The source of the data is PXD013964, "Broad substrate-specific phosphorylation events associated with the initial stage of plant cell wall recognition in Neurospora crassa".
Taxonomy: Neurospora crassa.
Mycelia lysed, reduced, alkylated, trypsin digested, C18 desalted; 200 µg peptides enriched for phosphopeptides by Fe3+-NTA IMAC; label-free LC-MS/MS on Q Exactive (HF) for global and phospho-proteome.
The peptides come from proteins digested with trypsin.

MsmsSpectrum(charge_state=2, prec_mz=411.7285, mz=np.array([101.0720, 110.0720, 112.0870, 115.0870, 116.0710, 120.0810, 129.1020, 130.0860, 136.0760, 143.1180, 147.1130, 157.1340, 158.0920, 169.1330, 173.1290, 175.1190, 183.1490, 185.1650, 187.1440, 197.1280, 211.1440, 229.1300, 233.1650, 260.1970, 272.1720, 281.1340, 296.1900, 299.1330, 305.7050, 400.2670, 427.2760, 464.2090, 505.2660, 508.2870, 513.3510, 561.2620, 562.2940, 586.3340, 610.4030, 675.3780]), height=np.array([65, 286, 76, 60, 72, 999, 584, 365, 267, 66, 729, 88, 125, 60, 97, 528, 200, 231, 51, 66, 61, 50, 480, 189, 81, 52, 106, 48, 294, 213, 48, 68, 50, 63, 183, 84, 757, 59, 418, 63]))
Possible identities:
* FIGASTAR 85%
* FLGDRSK 15%
The evidence is split between these peptides.
Modified residues: none | Monoisotopic mass: 821.4396 Da | Precursor mass error: +3.5 ppm | Bond coverage: 4 of 7 | Taxon: Neurospora crassa | Observed mass: 821.442 Da | Residues the ladder does not order: A4-A7
Annotated peaks for the leading candidate:
m/z 112.0870: immonium R-NH3
m/z 120.0810: immonium F
m/z 158.0920: y1-NH3
m/z 175.1190: y1
m/z 229.1300: y2-NH3
m/z 233.1650: a2
m/z 505.2660: y5
m/z 562.2940: y6
m/z 675.3780: y7